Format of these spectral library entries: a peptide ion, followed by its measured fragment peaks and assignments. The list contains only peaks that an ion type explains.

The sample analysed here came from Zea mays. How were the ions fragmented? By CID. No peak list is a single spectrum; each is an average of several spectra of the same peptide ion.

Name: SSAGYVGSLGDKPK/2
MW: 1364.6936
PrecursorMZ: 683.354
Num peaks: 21
303.13 118 b4
372.25 73 y3
438.19 235 a5
448.18 120 b5-H2O
466.19 166 b5
537.26 105 a6
544.30 177 y5
547.24 74 b6-H2O
560.80 119 y11++
565.26 71 b6
596.31 148 y12++
596.81 155 y12++ 13C
657.37 118 y6
674.34 94 p-H2O++
744.41 188 y7
783.43 73 y8-H2O
801.43 999 y8
900.50 611 y9
1063.56 113 y10
1120.58 138 y11
1191.62 63 y12
Est. probability: 0.99

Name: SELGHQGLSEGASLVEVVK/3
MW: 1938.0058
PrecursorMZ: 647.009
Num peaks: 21
217.08 107 b2
345.24 96 y3
474.28 266 y4
524.24 135 b5
548.25 181 b11++
573.35 711 y5
618.27 110 b13-H2O++
652.29 178 b6
686.43 464 y6
773.47 999 y7
804.39 104 b8-H2O
844.50 285 y8
861.96 240 y17++
891.42 217 b9-H2O
901.52 808 y9
909.43 292 b9
1030.57 187 y10
1038.48 117 b10
1095.49 152 b11
1117.59 152 y11
1166.53 96 b12
Est. probability: 0.99